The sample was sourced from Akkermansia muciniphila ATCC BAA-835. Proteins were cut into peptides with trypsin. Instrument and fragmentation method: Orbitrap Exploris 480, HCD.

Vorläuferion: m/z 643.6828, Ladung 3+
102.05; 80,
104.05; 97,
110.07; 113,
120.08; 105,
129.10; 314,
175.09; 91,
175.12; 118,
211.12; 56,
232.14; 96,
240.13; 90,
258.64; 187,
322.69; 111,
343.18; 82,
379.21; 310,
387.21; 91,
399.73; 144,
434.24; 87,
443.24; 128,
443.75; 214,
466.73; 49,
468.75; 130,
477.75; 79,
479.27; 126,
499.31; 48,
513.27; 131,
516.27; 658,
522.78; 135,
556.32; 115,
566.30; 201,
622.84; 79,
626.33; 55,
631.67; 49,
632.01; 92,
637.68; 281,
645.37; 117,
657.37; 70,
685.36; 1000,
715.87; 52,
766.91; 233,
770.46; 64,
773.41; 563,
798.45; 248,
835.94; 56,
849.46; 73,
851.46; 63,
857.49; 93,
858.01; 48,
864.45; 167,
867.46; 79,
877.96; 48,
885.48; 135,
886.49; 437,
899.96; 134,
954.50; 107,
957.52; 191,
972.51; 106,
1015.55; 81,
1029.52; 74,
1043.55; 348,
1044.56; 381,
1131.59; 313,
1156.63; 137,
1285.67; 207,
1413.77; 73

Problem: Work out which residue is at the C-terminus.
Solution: R, that is, arginine.

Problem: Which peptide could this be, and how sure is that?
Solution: ARASLGEISSALEKHFGR (confidence 0.99)

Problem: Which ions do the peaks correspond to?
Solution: b7 at 685.36, y4 at 516.27, y6 at 773.41, y7 at 886.49, y9 at 1044.56, b11 at 1043.55, y10 at 1131.59, y3 at 379.21, prec-H2O³⁺ at 637.68, b8 at 798.45, b15-H2O²⁺ at 766.91, y7²⁺ at 443.75, b13 at 1285.67, y10²⁺ at 566.30, y8 at 957.52, y4²⁺ at 258.64, b8²⁺ at 399.73, b12 at 1156.63, y9²⁺ at 522.78, b9 at 885.48, b11-H2O²⁺ at 513.27, b9²⁺ at 443.24, y8²⁺ at 479.27, y1 at 175.12, b6 at 556.32, immonium H at 110.07, y5²⁺ at 322.69, b10-H2O at 954.50, b10 at 972.51, immonium F at 120.08, y2 at 232.14, a9 at 857.49, y6²⁺ at 387.21, b9-H2O²⁺ at 434.24, b7²⁺ at 343.18, a11 at 1015.55, immonium E at 102.05, b10-H2O²⁺ at 477.75, y11²⁺ at 622.84, b9-H2O at 867.46, b14 at 1413.77, a7 at 657.37, y16²⁺ at 851.46, b2-NH3 at 211.12, y13²⁺ at 715.87, b17²⁺ at 877.96

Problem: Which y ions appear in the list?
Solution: y1, y2, y3, y4, y5, y6, y7, y8, y9, y10, y11, y13 and y16.